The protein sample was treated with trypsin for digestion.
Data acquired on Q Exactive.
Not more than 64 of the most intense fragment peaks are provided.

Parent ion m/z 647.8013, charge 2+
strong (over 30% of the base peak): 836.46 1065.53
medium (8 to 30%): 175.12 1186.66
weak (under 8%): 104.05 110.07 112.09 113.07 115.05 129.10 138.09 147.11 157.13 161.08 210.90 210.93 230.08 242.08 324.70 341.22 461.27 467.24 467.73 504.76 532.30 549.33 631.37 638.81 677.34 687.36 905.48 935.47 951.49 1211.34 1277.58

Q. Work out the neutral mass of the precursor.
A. 1293.588 Da, which is the difference m/z − 1.00728 multiplied by 2.

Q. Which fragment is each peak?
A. y1 = 175.12 | y4 = 549.33 | y7 = 836.46 | y8 = 951.49 | y9++ = 504.76 | y10 = 1065.53 | b2 = 115.05 | b3 = 230.08 | y3-NH3 = 461.27 | y4-NH3 = 532.30 | y5-NH3 = 631.37 | y8-NH3++ = 467.73 | imm(M) = 104.05 | imm(R-NH3) = 112.09

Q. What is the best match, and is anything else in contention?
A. GGDGGN(+0.98)GMVAFRR (prob. 99%)